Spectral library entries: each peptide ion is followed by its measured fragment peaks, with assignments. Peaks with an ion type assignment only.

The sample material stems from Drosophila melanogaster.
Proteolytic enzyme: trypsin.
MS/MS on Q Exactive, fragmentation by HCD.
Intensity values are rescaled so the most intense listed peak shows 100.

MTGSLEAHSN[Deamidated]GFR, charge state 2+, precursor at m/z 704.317
104.053 26 imm M
110.072 32 imm H
175.119 34 y1
205.100 31 a2
233.095 26 b2
246.109 13 int TGS
272.107 15 b3-H2O
359.137 16 b4-H2O
379.209 100 y3
494.237 34 y4
581.268 43 y5
588.275 18 y11 2+
638.796 15 y12 2+
639.303 20 y12 2+ M+1
718.328 45 y6
789.362 58 y7
918.405 46 y8
1031.486 16 y9
1175.542 27 y11
Reliability: 99%

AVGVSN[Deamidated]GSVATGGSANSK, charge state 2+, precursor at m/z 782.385
129.102 77 y1-H2O
130.086 10 y1-NH3
143.118 49 a2
147.113 19 y1
157.097 12 int VG
171.113 53 b2
187.108 9 int VS
228.134 100 b3
234.145 20 y2
244.129 15 int GVS
299.207 47 a4
315.167 9 int GSVA
327.203 20 b4
348.188 14 y3
563.276 17 y6
619.283 9 y14 2+
620.301 47 y7
721.349 49 y8
792.384 62 y9
891.460 28 y10
1035.515 22 y12
1150.534 37 y13
1237.565 75 y14
Reliability: 98%

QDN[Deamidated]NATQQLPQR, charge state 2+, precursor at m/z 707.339
101.071 18 a1
175.119 26 y1
216.098 5 a2
226.082 11 b2-H2O
227.065 7 b2-NH3
230.077 9 int N[Deamidated]N
244.093 9 b2
341.108 11 b3-H2O
383.203 19 y3-NH3
400.230 100 y3
455.153 7 b4-H2O
456.136 21 b4-NH3
513.315 29 y4
527.174 17 b5-NH3
628.221 6 b6-NH3
641.373 22 y5
698.334 26 prec-H2O 2+
752.408 9 y6-NH3
769.431 28 y6
870.480 40 y7
941.515 25 y8
1055.560 8 y9
1170.587 15 y10
1285.607 6 y11
Reliability: 90%
Runners-up: QDNN[Deamidated]ATQQLPQR (confidence 5%)